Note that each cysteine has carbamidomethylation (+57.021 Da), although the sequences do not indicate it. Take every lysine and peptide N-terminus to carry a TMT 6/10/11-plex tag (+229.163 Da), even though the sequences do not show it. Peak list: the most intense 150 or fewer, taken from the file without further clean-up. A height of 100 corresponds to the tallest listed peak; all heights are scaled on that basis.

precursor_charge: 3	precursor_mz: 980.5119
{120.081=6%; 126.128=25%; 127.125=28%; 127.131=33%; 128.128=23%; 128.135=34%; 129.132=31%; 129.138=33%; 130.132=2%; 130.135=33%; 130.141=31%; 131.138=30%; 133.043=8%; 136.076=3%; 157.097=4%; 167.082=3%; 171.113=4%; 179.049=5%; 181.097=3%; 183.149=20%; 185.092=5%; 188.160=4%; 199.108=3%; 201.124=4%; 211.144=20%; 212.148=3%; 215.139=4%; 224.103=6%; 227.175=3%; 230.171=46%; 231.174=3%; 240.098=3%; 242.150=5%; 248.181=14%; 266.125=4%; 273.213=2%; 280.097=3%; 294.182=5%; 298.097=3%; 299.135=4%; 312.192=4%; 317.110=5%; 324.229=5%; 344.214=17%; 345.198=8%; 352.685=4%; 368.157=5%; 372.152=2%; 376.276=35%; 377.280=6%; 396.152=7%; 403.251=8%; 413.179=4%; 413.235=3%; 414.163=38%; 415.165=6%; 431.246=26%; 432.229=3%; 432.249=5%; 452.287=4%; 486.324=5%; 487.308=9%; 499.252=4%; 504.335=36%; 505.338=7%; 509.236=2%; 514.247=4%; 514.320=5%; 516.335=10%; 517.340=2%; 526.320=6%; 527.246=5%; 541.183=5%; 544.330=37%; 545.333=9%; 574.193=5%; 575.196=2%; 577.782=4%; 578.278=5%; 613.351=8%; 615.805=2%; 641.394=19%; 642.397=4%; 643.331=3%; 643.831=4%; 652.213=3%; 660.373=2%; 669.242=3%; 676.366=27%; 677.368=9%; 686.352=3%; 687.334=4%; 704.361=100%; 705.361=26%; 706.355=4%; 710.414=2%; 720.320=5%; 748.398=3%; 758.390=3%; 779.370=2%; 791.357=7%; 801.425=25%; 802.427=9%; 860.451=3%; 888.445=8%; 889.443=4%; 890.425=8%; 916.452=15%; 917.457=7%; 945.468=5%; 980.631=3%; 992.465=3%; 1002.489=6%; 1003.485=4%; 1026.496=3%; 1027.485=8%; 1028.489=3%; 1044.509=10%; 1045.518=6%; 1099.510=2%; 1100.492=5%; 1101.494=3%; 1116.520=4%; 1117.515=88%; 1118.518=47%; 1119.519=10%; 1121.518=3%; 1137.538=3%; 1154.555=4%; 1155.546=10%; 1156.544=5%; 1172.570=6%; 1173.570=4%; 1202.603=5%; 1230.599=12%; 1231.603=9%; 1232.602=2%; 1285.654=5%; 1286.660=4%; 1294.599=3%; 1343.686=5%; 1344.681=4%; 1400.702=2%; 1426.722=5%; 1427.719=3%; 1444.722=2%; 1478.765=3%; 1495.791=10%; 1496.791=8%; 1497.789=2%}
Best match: NSLCPSGGN(deam)ILTPLLQQDCHQK - 0.99
Calculated monoisotopic mass: 2938.5047 Da
Cleavages seen: 18 of 21
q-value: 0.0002
Neutral mass: 2938.514 Da
Residues whose order the peaks leave open: P5-S6, P13-L14, D18-C19
Fragment matches: 376.276 -> y1, 504.335 -> y2, 641.394 -> y3, 916.452 -> y5, 1044.509 -> y6, 1172.570 -> y7, 1285.654 -> y8, 643.331 -> y8²⁺, 1495.791 -> y10, 748.398 -> y10²⁺, 344.214 -> b1, 431.246 -> b2, 544.330 -> b3, 704.361 -> b4, 888.445 -> b6, 945.468 -> b7, 1002.489 -> b8, 1117.515 -> b9, 1230.599 -> b10, 1343.686 -> b11, 1444.722 -> b12, 486.324 -> y2-H2O, 487.308 -> y2-NH3, 1026.496 -> y6-H2O, 1027.485 -> y6-NH3, 514.247 -> y6-NH3²⁺, 1154.555 -> y7-H2O, 1155.546 -> y7-NH3, 577.782 -> y7-H2O²⁺, 578.278 -> y7-NH3²⁺, 1478.765 -> y10-NH3, 413.235 -> b2-H2O, 526.320 -> b3-H2O, 686.352 -> b4-H2O, 687.334 -> b4-NH3, 1099.510 -> b9-H2O, 1100.492 -> b9-NH3, 1426.722 -> b12-H2O, 403.251 -> a2, 516.335 -> a3, 676.366 -> a4, 860.451 -> a6, 1202.603 -> a10, 157.097 -> PS-CO internal, 167.082 -> PS-H2O internal, 171.113 -> TP-CO internal, 181.097 -> TP-H2O internal, 183.149 -> PL-CO internal, 185.092 -> PS internal, 199.108 -> TP internal, 201.124 -> SL internal, 211.144 -> PL internal, 215.139 -> LT internal, 227.175 -> IL internal, 242.150 -> LQ internal, 266.125 -> HQ internal, 294.182 -> LTP-H2O internal, 298.097 -> CH internal, 299.135 -> PSGG internal, 312.192 -> LTP internal, 317.110 -> SGGN(deam) internal, 324.229 -> PLL internal, 372.152 -> QQD internal, 414.163 -> PSGGN(deam) internal, 452.287 -> PLLQ internal, 527.246 -> PSGGN(deam)I internal, 541.183 -> QDCH internal, 133.043 -> immonium C(cam), 230.171 -> whole tag, 126.128 -> reporter, 127.125 -> reporter, 127.131 -> reporter, 128.128 -> reporter, 128.135 -> reporter, 129.132 -> reporter, 129.138 -> reporter, 130.132 -> reporter, 130.135 -> reporter, 130.141 -> reporter, 131.138 -> reporter, 212.148 -> PL internal iso1, 231.174 -> whole tag iso1, 377.280 -> y1 iso1, 415.165 -> PSGGN(deam) internal iso1, 432.249 -> b2 iso1, 505.338 -> y2 iso1, 517.340 -> a3 iso1, 545.333 -> b3 iso1, 642.397 -> y3 iso1, 643.831 -> y8²⁺ iso1, 677.368 -> a4 iso1, 705.361 -> b4 iso1, 889.443 -> b6 iso1, 917.457 -> y5 iso1, 1003.485 -> b8 iso1, 1028.489 -> y6-NH3 iso1, 1045.518 -> y6 iso1, 1101.494 -> b9-NH3 iso1, 1118.518 -> b9 iso1, 1119.519 -> b9 iso2, 1156.544 -> y7-NH3 iso1, 1173.570 -> y7 iso1, 1231.603 -> b10 iso1, 1232.602 -> b10 iso2, 1286.660 -> y8 iso1, 1344.681 -> b11 iso1, 1427.719 -> b12-H2O iso1, 1496.791 -> y10 iso1, 1497.789 -> y10 iso2

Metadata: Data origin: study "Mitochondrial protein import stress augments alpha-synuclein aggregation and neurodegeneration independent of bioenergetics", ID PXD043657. Source organism: Mus musculus. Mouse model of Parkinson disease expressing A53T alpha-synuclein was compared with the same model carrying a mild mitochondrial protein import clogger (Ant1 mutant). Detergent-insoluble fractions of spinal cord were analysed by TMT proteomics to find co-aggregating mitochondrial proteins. The sample: material: spinal cord, Triton X-100 insoluble fraction; extract: 0.5% Triton X-100 insoluble fraction. Proteins were subjected to digestion with trypsin. The measurements were made on Orbitrap Fusion Lumos.